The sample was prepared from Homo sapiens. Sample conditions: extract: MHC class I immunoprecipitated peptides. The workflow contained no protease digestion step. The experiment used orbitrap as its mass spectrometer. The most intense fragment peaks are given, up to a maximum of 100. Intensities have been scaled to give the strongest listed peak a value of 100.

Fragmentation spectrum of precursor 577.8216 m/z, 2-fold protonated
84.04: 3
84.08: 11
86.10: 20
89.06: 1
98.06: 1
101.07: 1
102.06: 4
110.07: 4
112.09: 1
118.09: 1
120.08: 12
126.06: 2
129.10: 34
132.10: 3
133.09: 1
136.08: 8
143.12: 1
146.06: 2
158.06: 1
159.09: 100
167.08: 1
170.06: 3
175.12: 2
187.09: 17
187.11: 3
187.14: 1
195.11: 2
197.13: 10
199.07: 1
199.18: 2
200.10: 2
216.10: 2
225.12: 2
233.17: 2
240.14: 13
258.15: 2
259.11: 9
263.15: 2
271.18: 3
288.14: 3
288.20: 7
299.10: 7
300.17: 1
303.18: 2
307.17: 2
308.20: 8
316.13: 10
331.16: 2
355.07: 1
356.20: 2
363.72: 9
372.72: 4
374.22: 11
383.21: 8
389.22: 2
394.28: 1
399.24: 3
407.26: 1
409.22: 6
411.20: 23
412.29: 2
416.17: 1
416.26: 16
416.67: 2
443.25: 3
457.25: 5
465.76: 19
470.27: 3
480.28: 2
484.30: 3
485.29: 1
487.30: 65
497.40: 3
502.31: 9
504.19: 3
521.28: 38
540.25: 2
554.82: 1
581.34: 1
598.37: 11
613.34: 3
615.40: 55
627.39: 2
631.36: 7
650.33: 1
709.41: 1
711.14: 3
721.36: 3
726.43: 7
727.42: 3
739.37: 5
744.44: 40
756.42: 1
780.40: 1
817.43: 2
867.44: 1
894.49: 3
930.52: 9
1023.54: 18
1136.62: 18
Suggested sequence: [Gln->pyro-Glu]-QLWEKAQRL
Probability correct: 0.99
Not ruled out: n/a
Modified residues: cyclisation to pyroglutamate on the N-terminus
Elemental formula: C53H83N15O14
Calculated monoisotopic mass: 1153.6244 Da
Precursor error: +3.7 ppm
Explained intensity: 67%
Cleavages seen: 7 of 8
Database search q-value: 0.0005
Organism: Homo sapiens
Measured neutral mass: 1153.629 Da
Marked peaks: 132.10 is y1, 288.20 is y2, 416.26 is y3, 487.30 is y4, 615.40 is y5, 308.20 is y5(2+), 744.44 is y6, 372.72 is y6(2+), 930.52 is y7, 465.76 is y7(2+), 225.12 is b2, 411.20 is b3, 540.25 is b4, 739.37 is b6, 867.44 is b7, 1023.54 is b8, 271.18 is y2-NH3, 399.24 is y3-NH3, 470.27 is y4-NH3, 598.37 is y5-NH3, 726.43 is y6-H2O, 727.42 is y6-NH3, 363.72 is y6-H2O(2+), 457.25 is y7-NH3(2+), 650.33 is b5-H2O, 721.36 is b6-H2O, 84.04 is a1, 197.13 is a2, 383.21 is a3, 200.10 is internal AQ, 240.14 is internal EK-H2O, 258.15 is internal EK, 288.14 is internal WE-CO, 300.17 is internal LW, 316.13 is internal WE, 356.20 is internal AQR, 484.30 is internal KAQR, 84.08 is Imm-K-NH3, 86.10 is Imm-L/I, 101.07 is Imm-Q, 102.06 is Imm-E, 112.09 is Imm-R-NH3, 159.09 is Imm-W